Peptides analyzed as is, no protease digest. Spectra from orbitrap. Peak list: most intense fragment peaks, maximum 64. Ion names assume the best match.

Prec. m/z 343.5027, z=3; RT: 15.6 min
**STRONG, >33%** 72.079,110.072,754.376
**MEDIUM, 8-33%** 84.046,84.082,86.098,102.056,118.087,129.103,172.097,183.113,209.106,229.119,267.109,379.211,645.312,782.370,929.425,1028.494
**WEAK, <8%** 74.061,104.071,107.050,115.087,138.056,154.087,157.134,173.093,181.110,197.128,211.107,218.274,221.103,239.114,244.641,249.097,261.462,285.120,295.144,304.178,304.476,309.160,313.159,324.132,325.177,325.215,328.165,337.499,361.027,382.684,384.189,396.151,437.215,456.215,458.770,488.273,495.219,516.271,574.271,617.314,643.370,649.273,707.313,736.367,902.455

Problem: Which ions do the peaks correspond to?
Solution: 118.087 y1, 384.189 y3, 707.313 y6, 209.106 b2, 379.211 b4, 516.271 b5, 645.312 b6, 782.370 b7, 456.215 b8 2+, 229.119 y2-H2O, 495.219 y4-H2O, 437.215 y8-H2O 2+, 304.178 b3-H2O, 382.684 b7-H2O 2+, 181.110 a2, 488.273 a5, 617.314 a6, 754.376 a7, 337.499 p-H2O 3+, 1028.494 p, 239.114 internal HE-CO, 249.097 internal HE-H2O, 267.109 internal HE, 324.132 internal GHE, 396.151 internal EHE, 72.079 immonium V, 84.046 immonium E-H2O, 86.098 immonium L/I, 102.056 immonium E, 110.072 immonium H

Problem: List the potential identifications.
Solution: {"HAIGHEHEV": 0.99}

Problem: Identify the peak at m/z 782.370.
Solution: m/z 782.370: b7, the first 7 residues (HAIGHEH), charge 1+.

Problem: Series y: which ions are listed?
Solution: y1, y3 and y6.

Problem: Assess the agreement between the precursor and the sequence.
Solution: Taking 343.5018 as the calculated m/z, the error equals +2.6 ppm.